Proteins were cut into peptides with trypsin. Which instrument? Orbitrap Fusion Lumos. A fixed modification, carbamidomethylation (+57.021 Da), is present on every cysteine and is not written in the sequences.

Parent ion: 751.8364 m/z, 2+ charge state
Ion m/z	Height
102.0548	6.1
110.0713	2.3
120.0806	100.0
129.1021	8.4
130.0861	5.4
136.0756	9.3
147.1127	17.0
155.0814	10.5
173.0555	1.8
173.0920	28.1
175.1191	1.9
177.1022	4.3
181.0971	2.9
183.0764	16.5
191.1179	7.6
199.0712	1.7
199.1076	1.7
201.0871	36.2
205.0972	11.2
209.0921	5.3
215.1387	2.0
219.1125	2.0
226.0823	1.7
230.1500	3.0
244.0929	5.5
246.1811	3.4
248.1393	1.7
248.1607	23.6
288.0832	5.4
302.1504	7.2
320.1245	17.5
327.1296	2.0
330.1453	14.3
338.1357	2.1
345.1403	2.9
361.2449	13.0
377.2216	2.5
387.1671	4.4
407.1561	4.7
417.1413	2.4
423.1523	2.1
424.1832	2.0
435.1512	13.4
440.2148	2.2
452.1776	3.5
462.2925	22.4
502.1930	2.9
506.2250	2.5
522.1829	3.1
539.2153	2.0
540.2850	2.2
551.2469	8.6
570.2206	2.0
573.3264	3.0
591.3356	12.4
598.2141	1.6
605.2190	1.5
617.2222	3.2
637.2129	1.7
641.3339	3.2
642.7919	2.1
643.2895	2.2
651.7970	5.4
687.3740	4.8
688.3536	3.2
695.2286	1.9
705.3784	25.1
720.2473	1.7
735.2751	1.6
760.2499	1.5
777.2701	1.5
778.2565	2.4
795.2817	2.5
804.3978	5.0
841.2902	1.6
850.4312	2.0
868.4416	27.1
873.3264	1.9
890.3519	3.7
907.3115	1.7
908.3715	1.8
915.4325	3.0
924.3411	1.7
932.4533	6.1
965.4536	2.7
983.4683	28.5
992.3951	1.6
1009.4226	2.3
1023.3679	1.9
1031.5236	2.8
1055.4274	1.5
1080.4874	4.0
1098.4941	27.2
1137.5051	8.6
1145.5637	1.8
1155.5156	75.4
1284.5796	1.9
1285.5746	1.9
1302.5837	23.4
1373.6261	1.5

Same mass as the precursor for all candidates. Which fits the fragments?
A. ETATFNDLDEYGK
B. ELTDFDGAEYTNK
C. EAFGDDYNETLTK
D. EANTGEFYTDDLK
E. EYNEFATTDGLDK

EAFGDDYNETLTK, labeled C. Matching b and y ions: 2 for A, 2 for B, 14 for C, 5 for D and 3 for E.

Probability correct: 99%
Labelled peaks:
- 102.0548: a1
- 120.0806: imm. F
- 129.1021: y1-H2O
- 130.0861: y1-NH3
- 136.0756: imm. Y
- 147.1127: y1
- 173.0555: internal-GD
- 173.0920: a2
- 177.1022: internal-FG-CO
- 183.0764: b2-H2O
- 191.1179: internal-AF-CO
- 201.0871: b2
- 205.0972: internal-FG
- 215.1387: internal-TL
- 219.1125: internal-AF
- 226.0823: internal-NE-H2O
- 230.1500: y2-H2O
- 244.0929: internal-NE
- 248.1607: y2
- 288.0832: internal-GDD
- 320.1245: internal-FGD
- 327.1296: internal-NET-H2O
- 330.1453: b3-H2O
- 345.1403: internal-NET
- 361.2449: y3
- 387.1671: b4-H2O
- 407.1561: internal-YNE
- 435.1512: internal-FGDD
- 462.2925: y4
- 502.1930: b5-H2O
- 522.1829: internal-DYNE
- 573.3264: y5-H2O
- 591.3356: y5
- 617.2222: b6-H2O
- 642.7919: y11-H2O 2+
- 643.2895: y11-NH3 2+
- 651.7970: y11 2+
- 687.3740: y6-H2O
- 688.3536: y6-NH3
- 705.3784: y6
- 850.4312: y7-H2O
- 868.4416: y7
- 965.4536: y8-H2O
- 983.4683: y8
- 1023.3679: b9-H2O
- 1080.4874: y9-H2O
- 1098.4941: y9
- 1137.5051: y10-H2O
- 1155.5156: y10
- 1284.5796: y11-H2O
- 1285.5746: y11-H2O iso1
- 1302.5837: y11
- 1373.6261: y12
Apparently also in the isolation window: EPENVQYTYMVK/2 at m/z 750.86, with y2 246.1811, y3 377.2216, y4 540.2850, y5 641.3339, y6 804.3978, y7 932.4533, y8 1031.5236, y9 1145.5637